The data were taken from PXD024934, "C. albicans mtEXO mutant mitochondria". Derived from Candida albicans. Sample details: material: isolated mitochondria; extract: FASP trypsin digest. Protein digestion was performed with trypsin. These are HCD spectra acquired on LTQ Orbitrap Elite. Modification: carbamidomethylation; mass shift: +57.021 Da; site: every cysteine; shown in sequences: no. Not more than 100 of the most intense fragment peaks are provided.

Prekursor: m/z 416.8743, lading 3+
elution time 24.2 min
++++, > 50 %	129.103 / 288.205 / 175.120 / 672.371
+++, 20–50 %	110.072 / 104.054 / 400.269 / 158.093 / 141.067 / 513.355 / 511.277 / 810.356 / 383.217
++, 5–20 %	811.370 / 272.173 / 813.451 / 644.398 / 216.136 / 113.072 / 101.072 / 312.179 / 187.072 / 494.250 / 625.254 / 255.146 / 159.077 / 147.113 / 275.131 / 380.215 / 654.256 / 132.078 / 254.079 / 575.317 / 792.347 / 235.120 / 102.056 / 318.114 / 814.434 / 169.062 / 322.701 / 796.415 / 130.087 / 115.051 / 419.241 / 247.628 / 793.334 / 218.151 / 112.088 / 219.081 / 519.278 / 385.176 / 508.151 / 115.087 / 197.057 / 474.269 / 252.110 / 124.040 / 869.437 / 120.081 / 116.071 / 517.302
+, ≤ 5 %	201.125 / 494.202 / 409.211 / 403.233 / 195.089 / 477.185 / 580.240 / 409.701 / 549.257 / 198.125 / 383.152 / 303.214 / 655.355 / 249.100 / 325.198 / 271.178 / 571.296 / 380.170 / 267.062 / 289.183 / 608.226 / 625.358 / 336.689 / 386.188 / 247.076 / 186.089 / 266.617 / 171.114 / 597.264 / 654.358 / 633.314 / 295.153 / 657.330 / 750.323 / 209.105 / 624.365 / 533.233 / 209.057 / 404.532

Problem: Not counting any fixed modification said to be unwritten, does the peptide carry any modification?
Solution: None.

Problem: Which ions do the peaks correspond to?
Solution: 175.120 y1 | 110.072 imm H | 104.054 imm M | 158.093 y1-NH3 | 511.277 y4 | 383.217 y3 | 101.072 imm Q | 312.179 y2 | 494.250 y4-NH3 | 625.254 b6 | 247.628 y4-NH3²⁺ | 112.088 imm R-NH3 | 252.110 int HGG | 477.185 b5-NH3 | 383.152 int HGGM | 380.170 b3 | 608.226 b6-NH3 | 597.264 a6 | 295.153 y2-NH3 | 624.365 y5

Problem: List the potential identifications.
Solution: NQHGGMIQAHR - firm